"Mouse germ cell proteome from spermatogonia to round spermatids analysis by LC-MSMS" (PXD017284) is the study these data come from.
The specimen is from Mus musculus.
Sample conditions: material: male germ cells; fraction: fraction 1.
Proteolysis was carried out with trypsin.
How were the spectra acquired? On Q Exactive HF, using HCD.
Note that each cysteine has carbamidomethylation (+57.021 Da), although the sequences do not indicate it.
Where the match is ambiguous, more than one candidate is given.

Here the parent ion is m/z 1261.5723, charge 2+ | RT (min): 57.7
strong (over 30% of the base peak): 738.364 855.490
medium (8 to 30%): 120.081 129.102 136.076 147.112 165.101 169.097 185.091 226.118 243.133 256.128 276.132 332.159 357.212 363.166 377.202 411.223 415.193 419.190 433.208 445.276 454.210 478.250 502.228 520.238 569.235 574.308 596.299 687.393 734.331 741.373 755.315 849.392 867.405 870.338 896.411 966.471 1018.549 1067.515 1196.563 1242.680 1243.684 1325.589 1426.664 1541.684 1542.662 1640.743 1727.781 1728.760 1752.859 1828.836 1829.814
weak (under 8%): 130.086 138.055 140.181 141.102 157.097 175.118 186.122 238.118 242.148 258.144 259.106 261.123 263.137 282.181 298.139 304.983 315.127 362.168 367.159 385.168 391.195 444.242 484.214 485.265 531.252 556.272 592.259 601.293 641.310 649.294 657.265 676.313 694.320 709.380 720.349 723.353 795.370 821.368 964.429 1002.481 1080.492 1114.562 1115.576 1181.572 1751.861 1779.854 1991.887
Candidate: FQSPAYTSVDTEETVEPYTTEK (99%)
Mods: none
Precursor error: -3.3 ppm
Protein: Protein arginine N-methyltransferase 9 (Prmt9, Q3U3W5)
Position in protein: 335-356
Measured neutral mass: 2521.130 Da
Order not shown by the fragments: F1-Q2, P4-A5, T20-E21
Fragment annotation: 120.081: Imm-F | 129.102: y1-H2O | 130.086: y1-NH3 | 136.076: Imm-Y | 141.102: int. PA-CO | 147.112: y1 | 157.097: int. SP-CO | 169.097: int. PA | 185.091: int. SP | 238.118: int. SPA-H2O | 256.128: int. SPA | 258.144: y2-H2O | 259.106: b2-NH3 | 261.123: int. PY | 276.132: b2 | 332.159: int. PAY | 362.168: int. PYT | 363.166: b3 | 377.202: y3 | 419.190: int. SPAY | 433.208: int. PAYT | 478.250: y4 | 520.238: int. PAYTS | 531.252: b5 | 592.259: int. PYTTE | 641.310: y5 | 676.313: b6-H2O | 694.320: b6 | 720.349: y6-H2O | 738.364: y6 | 795.370: b7 | 849.392: y7-H2O | 867.405: y7 | 964.429: b9-NH3 | 966.471: y8 | 1067.515: y9 | 1080.492: y19 2+ | 1196.563: y10 | 1325.589: y11 | 1426.664: y12 | 1541.684: y13 | 1640.743: y14 | 1727.781: y15 | 1828.836: y16 | 1991.887: y17